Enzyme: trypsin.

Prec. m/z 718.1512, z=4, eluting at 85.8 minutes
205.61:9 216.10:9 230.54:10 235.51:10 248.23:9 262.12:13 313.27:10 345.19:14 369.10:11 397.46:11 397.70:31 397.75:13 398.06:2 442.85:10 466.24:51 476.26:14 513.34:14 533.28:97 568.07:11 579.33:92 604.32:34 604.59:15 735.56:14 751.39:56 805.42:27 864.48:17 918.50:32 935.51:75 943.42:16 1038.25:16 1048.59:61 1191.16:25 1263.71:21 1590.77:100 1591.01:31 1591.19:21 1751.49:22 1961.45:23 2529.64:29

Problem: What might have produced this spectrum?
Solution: {"SQIHIPELFNAGVSLSKLALFAGPFGR": "very strong, 99%"}

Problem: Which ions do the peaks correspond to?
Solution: 216.10 [b2], 262.12 [int FN], 466.24 [b4], 476.26 [y4], 533.28 [y5], 579.33 [b5], 604.32 [y6], 751.39 [y7], 805.42 [b7], 864.48 [y8], 918.50 [b8], 935.51 [y9], 1048.59 [y10], 1263.71 [y12]

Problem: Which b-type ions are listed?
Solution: b2, b4, b5, b7 and b8.

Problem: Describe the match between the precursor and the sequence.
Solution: The calculated m/z is 718.1485, so the error is +3.7 ppm.

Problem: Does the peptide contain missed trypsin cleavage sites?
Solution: Yes: after K17 (1 in all).

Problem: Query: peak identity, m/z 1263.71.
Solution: For m/z 1263.71, the assignment is y12: the last 12 residues (SKLALFAGPFGR), charge 1+.